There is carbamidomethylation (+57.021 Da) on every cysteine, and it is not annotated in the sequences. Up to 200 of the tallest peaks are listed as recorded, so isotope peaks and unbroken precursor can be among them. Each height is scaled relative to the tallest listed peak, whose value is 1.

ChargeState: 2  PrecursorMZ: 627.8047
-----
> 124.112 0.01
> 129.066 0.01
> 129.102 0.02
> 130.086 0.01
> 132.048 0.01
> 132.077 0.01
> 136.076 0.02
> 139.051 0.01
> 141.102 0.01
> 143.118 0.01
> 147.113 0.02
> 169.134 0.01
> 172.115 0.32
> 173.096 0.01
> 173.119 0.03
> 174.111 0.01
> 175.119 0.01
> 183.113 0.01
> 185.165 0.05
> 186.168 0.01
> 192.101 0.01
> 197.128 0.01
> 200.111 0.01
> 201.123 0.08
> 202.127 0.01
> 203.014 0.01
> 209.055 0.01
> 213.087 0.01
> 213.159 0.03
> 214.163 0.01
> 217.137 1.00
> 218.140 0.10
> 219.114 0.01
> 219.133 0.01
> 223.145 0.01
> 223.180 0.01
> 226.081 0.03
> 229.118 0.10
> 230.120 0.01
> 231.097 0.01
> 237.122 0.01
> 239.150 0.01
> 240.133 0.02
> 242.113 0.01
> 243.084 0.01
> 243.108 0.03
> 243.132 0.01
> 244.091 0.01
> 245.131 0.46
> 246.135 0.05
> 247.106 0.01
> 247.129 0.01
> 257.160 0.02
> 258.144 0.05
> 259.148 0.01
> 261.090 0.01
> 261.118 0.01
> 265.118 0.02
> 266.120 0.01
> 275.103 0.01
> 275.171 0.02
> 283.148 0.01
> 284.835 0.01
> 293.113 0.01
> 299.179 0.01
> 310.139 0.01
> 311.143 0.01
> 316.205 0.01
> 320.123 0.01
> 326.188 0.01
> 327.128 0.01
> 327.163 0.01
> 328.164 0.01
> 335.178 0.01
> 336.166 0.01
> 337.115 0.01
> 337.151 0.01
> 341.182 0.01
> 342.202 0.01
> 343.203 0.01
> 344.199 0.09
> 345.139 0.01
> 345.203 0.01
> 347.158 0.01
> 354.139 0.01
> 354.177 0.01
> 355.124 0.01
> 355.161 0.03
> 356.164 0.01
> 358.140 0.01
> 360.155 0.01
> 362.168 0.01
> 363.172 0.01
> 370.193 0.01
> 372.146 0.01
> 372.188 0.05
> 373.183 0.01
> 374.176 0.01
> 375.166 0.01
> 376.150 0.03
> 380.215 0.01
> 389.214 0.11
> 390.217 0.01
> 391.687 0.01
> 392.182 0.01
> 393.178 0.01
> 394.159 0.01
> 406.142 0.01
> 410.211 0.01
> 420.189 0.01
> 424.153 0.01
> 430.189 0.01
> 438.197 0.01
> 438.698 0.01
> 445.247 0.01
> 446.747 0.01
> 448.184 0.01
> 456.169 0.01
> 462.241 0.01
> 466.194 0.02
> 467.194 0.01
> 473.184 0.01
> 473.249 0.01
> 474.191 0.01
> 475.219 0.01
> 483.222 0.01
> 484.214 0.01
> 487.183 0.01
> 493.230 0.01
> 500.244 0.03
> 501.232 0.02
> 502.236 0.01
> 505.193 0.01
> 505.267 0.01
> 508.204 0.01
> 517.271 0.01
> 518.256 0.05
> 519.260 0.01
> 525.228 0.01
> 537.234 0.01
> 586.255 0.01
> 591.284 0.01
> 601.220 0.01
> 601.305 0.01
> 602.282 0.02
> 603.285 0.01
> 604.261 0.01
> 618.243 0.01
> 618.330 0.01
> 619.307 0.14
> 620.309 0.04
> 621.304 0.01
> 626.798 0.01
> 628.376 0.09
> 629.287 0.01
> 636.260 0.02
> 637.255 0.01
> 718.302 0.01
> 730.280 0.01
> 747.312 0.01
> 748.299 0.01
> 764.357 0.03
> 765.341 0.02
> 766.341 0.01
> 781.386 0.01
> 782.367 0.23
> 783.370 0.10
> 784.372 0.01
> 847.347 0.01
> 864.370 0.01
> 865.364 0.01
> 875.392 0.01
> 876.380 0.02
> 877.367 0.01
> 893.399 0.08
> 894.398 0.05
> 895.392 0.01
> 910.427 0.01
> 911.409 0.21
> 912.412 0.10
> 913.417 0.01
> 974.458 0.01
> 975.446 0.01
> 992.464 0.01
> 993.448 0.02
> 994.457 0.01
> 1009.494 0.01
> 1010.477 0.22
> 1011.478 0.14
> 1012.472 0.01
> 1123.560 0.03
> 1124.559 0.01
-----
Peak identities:
* 147.113 = y1
* 275.171 = y2
* 389.214 = y3
* 518.256 = y4
* 619.307 = y5
* 782.367 = y6
* 391.687 = y6 2+
* 911.409 = y7
* 1010.477 = y8
* 1123.560 = y9
* 245.131 = b2
* 344.199 = b3
* 129.102 = y1-H2O
* 130.086 = y1-NH3
* 257.160 = y2-H2O
* 258.144 = y2-NH3
* 372.188 = y3-NH3
* 500.244 = y4-H2O
* 501.232 = y4-NH3
* 602.282 = y5-NH3
* 764.357 = y6-H2O
* 765.341 = y6-NH3
* 893.399 = y7-H2O
* 992.464 = y8-H2O
* 993.448 = y8-NH3
* 326.188 = b3-H2O
* 217.137 = a2
* 316.205 = a3
* 185.165 = int. LV-CO
* 201.123 = int. VE-CO
* 213.087 = int. TQ[+0.9840]-H2O
* 213.159 = int. LV
* 229.118 = int. VE
* 231.097 = int. TQ[+0.9840]
* 237.122 = int. YT-CO
* 243.108 = int. NQ
* 244.091 = int. Q[+0.9840]N
* 247.106 = int. YT-H2O
* 265.118 = int. YT
* 275.103 = int. EY-H2O
* 293.113 = int. EY
* 327.128 = int. TQ[+0.9840]N-H2O
* 342.202 = int. LVE
* 345.139 = int. TQ[+0.9840]N
* 376.150 = int. EYT-H2O
* 392.182 = int. VEY
* 394.159 = int. EYT
* 493.230 = int. VEYT
* 505.267 = int. LVEY
* 508.204 = int. YTQ[+0.9840]N
* 136.076 = Y immonium
* 186.168 = int. LV-CO isotope
* 202.127 = int. VE-CO isotope
* 214.163 = int. LV isotope
* 218.140 = a2 isotope
* 230.120 = int. VE isotope
* 246.135 = b2 isotope
* 259.148 = y2-NH3 isotope
* 266.120 = int. YT isotope
* 343.203 = int. LVE isotope
* 345.203 = b3 isotope
* 390.217 = y3 isotope
* 502.236 = y4-NH3 isotope
* 519.260 = y4 isotope
* 603.285 = y5-NH3 isotope
* 620.309 = y5 isotope
* 766.341 = y6-NH3 isotope
* 783.370 = y6 isotope
* 784.372 = y6 2nd isotope
* 894.398 = y7-H2O isotope
* 912.412 = y7 isotope
* 913.417 = y7 2nd isotope
* 994.457 = y8-NH3 isotope
* 1011.478 = y8 isotope
* 1124.559 = y9 isotope
Candidate peptides:
1. MLVEYTQ[+0.9840]NQK [fairly high]
PTMs: deamidation on Q7
Calculated mass: 1253.5962 Da
Error: -1.1 ppm
Share of listed intensity explained: 79%
Cleavages seen: 9 of 9
Source protein: Regulation of nuclear pre-mRNA domain-containing protein 1B (RPRD1B, Q9NQG5)
Protein positions: 257-266
Species: Homo sapiens
Precursor neutral mass: 1253.595 Da

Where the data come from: Organism: Homo sapiens. Digestion: trypsin. Fragmentation: HCD.